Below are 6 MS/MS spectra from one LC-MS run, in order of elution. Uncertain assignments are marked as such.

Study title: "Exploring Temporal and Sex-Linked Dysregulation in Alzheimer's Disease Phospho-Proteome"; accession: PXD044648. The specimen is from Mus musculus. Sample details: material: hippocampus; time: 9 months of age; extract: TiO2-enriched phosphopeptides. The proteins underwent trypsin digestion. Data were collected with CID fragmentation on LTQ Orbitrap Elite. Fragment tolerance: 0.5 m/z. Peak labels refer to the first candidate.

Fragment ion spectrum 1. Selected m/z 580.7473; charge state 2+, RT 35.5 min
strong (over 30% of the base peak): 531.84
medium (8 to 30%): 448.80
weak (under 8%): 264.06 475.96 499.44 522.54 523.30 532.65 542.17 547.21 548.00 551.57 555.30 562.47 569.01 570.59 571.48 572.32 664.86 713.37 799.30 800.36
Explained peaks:
- 264.06: b3-H3PO4
- 448.80: y8 2+
- 531.84: precursor-H3PO4 2+
- 799.30: y7
- 800.36: y7 13C
Peptide call: S(ph)PPPPEEEAK
Reliability: 90%
Modified residues: phosphorylation on S1
Error: +0.2 ppm
Share of listed intensity explained: 76%
Cleavages seen: 2 of 9

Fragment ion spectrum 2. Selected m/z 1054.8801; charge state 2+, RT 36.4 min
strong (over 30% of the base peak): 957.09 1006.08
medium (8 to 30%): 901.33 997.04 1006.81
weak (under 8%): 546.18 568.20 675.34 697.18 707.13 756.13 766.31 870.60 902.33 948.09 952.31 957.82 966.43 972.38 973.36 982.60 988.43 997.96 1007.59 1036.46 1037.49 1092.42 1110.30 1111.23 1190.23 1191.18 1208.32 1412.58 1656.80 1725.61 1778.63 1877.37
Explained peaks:
- 546.18: y6
- 675.34: y7
- 697.18: b5
- 766.31: b6-H3PO4
- 901.33: y9
- 902.33: y9 13C
- 952.31: b8-H3PO4
- 1006.08: precursor-H3PO4 2+
- 1110.30: b10-H3PO4
- 1111.23: b10-H3PO4 13C
- 1190.23: b10-H2O
- 1191.18: b10-H2O 13C
- 1208.32: b10
- 1725.61: y17-H3PO4
Peptide call: RES(ph)DES(ph)GESAPEEGGEGAR
Reliability: 95%
Modified residues: phosphorylation on S3 and phosphorylation on S6
Error: +4.2 ppm
Share of listed intensity explained: 53%
Cleavages seen: 4 of 18

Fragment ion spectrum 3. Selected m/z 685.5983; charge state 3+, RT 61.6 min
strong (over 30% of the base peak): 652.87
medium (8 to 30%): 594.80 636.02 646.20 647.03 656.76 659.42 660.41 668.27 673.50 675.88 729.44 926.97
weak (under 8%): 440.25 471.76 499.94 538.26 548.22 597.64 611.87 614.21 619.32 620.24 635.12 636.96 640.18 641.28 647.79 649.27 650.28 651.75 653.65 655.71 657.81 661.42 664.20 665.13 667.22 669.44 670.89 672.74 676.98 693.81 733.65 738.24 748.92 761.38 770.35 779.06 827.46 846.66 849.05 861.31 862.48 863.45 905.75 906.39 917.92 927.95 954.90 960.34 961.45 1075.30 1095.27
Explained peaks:
- 594.80: b11 2+
- 614.21: b6
- 640.18: y6-H3PO4
- 652.87: precursor-H3PO4 3+
- 659.42: b12 2+
- 729.44: b14-H3PO4 2+
- 738.24: y6
- 861.31: b8
- 960.34: b9
- 1075.30: b10
- 1095.27: y9
Peptide call: LPMGSQC(cam)SVDLES(ph)AS(ph)GEK
Reliability: 90%
Modified residues: carbamidomethylation on C7, phosphorylation on S13 and phosphorylation on S15
Error: -2.1 ppm
Share of listed intensity explained: 37%
Cleavages seen: 6 of 17

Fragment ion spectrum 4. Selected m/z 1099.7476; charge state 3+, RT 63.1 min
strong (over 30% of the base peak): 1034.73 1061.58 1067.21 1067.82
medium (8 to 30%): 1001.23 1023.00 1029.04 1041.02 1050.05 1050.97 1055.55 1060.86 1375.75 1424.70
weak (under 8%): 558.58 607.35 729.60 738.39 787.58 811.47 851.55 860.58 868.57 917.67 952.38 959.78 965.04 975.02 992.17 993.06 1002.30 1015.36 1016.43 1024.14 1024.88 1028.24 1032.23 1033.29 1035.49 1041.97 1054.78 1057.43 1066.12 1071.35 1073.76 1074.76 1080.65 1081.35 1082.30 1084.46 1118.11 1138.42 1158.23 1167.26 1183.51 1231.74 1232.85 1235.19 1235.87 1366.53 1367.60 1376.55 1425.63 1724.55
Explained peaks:
- 860.58: y16-H3PO4 2+
- 1032.23: y19-H3PO4 2+
- 1067.21: precursor-H3PO4 3+
- 1118.11: y21-H3PO4 2+
- 1138.42: y20 2+
- 1167.26: y21 2+
- 1231.74: y22 2+
- 1235.19: b23 2+
- 1375.75: y25-H3PO4 2+ or y24 2+
- 1424.70: y25 2+
- 1724.55: b16
Peptide call: GPAGS(ph)PC(cam)EEGDDVEEDGTSDLRDEAS(ph)SVTR
Reliability: 35%
Runners-up: GPAGS(ph)PC(cam)EEGDDVEEDGTSDLRDEASS(ph)VTR, probability 35%; GPAGS(ph)PC(cam)EEGDDVEEDGTSDLRDEASSVT(ph)R, probability 15%

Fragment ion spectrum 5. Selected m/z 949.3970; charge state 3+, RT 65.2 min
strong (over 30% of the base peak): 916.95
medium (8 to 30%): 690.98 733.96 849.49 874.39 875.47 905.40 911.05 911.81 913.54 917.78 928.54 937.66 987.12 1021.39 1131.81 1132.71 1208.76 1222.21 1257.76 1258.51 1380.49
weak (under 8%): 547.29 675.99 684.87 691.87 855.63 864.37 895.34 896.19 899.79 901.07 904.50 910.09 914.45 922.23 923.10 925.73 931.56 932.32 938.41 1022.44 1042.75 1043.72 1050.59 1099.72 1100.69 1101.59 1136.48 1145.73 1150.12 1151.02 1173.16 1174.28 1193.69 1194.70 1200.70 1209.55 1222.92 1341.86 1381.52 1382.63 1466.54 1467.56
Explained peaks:
- 547.29: y5
- 684.87: b14-H3PO4 2+
- 690.98: y12 2+
- 733.96: b14 2+
- 849.49: b9
- 864.37: b17-H3PO4 2+
- 874.39: y8
- 875.47: y8 13C
- 913.54: b17 2+
- 916.95: precursor-H3PO4 3+
- 987.12: b18 2+
- 1021.39: y9
- 1022.44: y9 13C
- 1050.59: y19-H3PO4 2+
- 1099.72: y19 2+
- 1136.48: y10
- 1150.12: y20 2+
- 1173.16: y22-H3PO4 2+
- 1208.76: y23-H3PO4 2+ or b23-H3PO4 2+
- 1222.21: y22 2+
- 1257.76: y23 2+
- 1380.49: y12
- 1381.52: y12 13C
- 1466.54: b14
- 1467.56: b14 13C
Peptide call: M(ox)GQAGSTISNS(ph)HAQPFDFPDDSQNAK
Reliability: 70%
Runners-up: M(ox)GQAGSTIS(ph)NSHAQPFDFPDDSQNAK, probability 25%

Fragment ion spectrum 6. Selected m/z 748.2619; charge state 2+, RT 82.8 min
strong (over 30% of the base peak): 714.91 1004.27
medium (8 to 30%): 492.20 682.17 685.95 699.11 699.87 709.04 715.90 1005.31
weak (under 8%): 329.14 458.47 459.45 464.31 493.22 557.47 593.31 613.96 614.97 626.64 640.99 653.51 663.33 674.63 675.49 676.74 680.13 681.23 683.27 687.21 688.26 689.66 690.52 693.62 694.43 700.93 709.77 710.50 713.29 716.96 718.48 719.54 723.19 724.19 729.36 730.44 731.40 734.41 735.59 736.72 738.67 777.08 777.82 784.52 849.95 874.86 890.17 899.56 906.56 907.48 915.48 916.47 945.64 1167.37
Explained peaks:
- 329.14: b3
- 492.20: b4
- 493.22: b4 13C
- 699.11: precursor-H3PO4 2+
- 1004.27: y8
- 1005.31: y8 13C
- 1167.37: y9
Peptide call: AEQYPGS(ph)PDS(ph)WV
Reliability: 90%
Modified residues: phosphorylation on S7 and phosphorylation on S10
Error: -0.9 ppm
Share of listed intensity explained: 26%
Cleavages seen: 2 of 11